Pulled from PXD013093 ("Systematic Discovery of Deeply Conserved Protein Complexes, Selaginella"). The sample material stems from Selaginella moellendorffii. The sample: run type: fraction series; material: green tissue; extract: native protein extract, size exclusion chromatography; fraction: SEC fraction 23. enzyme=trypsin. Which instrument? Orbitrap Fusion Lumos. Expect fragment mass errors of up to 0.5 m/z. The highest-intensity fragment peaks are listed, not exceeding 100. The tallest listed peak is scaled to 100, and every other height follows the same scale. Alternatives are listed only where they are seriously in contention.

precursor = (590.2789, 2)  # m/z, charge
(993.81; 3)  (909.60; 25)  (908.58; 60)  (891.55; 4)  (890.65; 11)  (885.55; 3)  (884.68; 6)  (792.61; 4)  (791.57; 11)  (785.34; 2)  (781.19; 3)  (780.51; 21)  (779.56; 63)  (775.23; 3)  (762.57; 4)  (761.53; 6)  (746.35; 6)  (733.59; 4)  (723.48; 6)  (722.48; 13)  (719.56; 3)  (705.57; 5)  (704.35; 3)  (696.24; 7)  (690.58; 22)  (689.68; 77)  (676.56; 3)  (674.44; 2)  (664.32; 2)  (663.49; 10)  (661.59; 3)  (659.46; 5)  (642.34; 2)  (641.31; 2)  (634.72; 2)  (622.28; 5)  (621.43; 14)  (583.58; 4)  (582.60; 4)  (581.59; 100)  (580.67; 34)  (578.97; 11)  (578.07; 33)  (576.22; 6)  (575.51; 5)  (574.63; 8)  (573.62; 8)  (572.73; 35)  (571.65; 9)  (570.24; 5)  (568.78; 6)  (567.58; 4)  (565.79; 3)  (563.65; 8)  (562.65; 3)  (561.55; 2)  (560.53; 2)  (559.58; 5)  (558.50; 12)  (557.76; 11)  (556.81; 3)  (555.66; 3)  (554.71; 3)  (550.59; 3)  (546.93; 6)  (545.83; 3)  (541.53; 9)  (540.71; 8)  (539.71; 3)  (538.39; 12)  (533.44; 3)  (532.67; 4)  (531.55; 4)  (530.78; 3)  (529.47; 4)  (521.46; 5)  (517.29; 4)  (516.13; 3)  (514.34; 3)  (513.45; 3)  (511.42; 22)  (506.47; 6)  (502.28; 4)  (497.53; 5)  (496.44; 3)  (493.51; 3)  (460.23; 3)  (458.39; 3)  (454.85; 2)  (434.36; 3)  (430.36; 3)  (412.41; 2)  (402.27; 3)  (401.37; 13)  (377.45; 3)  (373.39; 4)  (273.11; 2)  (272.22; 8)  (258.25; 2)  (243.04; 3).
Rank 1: TGIEGTDETTR
Estimated probability: 0.99
Alternatives: nothing close
Mods: none; Elemental formula: C46H78N14O22; Precursor mass error: +1.5 ppm; Intensity explained: 40%; Source protein: Uncharacterized protein (SELMODRAFT_403578, D8QRV1); Location: 249-259; Precursor neutral mass: 1178.543 Da
Peak identities: 581.59 parent-H2O++, 779.56 y7, 908.58 y8, 909.60 y8 isotope, 511.42 y9++, 780.51 y7 isotope, 621.43 y5, 722.48 y6, 401.37 b4, 272.22 b3, 761.53 y7-H2O, 723.48 y6 isotope, 506.47 y4, 622.28 y5 isotope, 373.39 a4, 458.39 b5, 402.27 b4 isotope, 377.45 y3, 674.44 b7